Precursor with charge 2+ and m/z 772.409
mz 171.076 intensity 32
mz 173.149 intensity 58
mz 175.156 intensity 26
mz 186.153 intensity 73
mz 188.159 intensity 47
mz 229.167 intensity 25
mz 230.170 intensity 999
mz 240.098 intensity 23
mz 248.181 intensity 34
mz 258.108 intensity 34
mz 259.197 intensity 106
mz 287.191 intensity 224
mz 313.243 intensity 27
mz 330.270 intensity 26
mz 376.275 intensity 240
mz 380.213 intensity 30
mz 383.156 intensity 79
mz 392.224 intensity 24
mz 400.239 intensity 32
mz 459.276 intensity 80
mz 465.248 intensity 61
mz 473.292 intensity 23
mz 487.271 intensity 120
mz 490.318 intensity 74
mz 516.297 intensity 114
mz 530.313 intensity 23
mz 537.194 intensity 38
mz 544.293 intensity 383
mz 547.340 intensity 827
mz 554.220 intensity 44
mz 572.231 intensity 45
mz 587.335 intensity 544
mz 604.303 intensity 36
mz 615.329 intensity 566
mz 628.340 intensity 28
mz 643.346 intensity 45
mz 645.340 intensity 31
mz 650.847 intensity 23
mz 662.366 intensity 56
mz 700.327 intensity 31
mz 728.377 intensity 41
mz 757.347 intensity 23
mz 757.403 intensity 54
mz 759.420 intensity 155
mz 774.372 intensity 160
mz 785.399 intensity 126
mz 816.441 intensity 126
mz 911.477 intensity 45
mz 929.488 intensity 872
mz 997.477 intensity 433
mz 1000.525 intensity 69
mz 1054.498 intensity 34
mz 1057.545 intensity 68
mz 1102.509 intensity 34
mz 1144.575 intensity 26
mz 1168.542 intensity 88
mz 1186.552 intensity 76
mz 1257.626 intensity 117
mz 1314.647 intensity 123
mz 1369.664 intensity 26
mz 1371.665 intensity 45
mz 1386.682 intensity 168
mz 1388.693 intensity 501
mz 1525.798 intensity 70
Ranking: {"(tmt)-GP(ox)SGAP(ox)GPDGNK(tmt)": "fairly confident"}
Theoretical neutral mass: 1542.8044 Da; Intensity explained: 79%; Protein: Collagen alpha-2(I) chain (Col1a2, Q01149); Position in protein: 616-627; Residues the ladder does not order: none
Fragment annotation:
mz 171.076 intensity 32 (int P(ox)G)
mz 173.149 intensity 58 (?)
mz 175.156 intensity 26 (?)
mz 186.153 intensity 73 (?)
mz 188.159 intensity 47 (?)
mz 229.167 intensity 25 (?)
mz 230.170 intensity 999 (cleaved tag)
mz 240.098 intensity 23 (int P(ox)SG-H2O)
mz 248.181 intensity 34 (?)
mz 258.108 intensity 34 (int P(ox)SG)
mz 259.197 intensity 106 (a1)
mz 287.191 intensity 224 (b1)
mz 313.243 intensity 27 (?)
mz 330.270 intensity 26 (?)
mz 376.275 intensity 240 (y1)
mz 380.213 intensity 30 (?)
mz 383.156 intensity 79 (int P(ox)GPD)
mz 392.224 intensity 24 (?)
mz 400.239 intensity 32 (b2)
mz 459.276 intensity 80 (a3)
mz 465.248 intensity 61 (y7++)
mz 473.292 intensity 23 (y2-NH3)
mz 487.271 intensity 120 (b3)
mz 490.318 intensity 74 (y2)
mz 516.297 intensity 114 (a4)
mz 530.313 intensity 23 (y3-NH3)
mz 537.194 intensity 38 (?)
mz 544.293 intensity 383 (b4)
mz 547.340 intensity 827 (y3)
mz 554.220 intensity 44 (int P(ox)GPDGN)
mz 572.231 intensity 45 (?)
mz 587.335 intensity 544 (a5)
mz 604.303 intensity 36 (?)
mz 615.329 intensity 566 (b5)
mz 628.340 intensity 28 (?)
mz 643.346 intensity 45 (?)
mz 645.340 intensity 31 (y4-NH3)
mz 650.847 intensity 23 (?)
mz 662.366 intensity 56 (y4)
mz 700.327 intensity 31 (?)
mz 728.377 intensity 41 (b6)
mz 757.347 intensity 23 (?)
mz 757.403 intensity 54 (a7)
mz 759.420 intensity 155 (y5)
mz 774.372 intensity 160 (?)
mz 785.399 intensity 126 (b7)
mz 816.441 intensity 126 (y6)
mz 911.477 intensity 45 (y7-H2O)
mz 929.488 intensity 872 (y7)
mz 997.477 intensity 433 (b9)
mz 1000.525 intensity 69 (y8)
mz 1054.498 intensity 34 (b10)
mz 1057.545 intensity 68 (y9)
mz 1102.509 intensity 34 (?)
mz 1144.575 intensity 26 (y10)
mz 1168.542 intensity 88 (b11)
mz 1186.552 intensity 76 (?)
mz 1257.626 intensity 117 (y11)
mz 1314.647 intensity 123 (?)
mz 1369.664 intensity 26 (?)
mz 1371.665 intensity 45 (?)
mz 1386.682 intensity 168 (?)
mz 1388.693 intensity 501 (?)
mz 1525.798 intensity 70 (?)

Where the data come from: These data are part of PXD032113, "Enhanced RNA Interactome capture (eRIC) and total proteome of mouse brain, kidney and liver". Material from Mus musculus was analysed. Recorded for this sample: strain: C57BL/6J; genotype: wild type. The proteins underwent trypsin digestion. Acquisition was done on Orbitrap Fusion Lumos.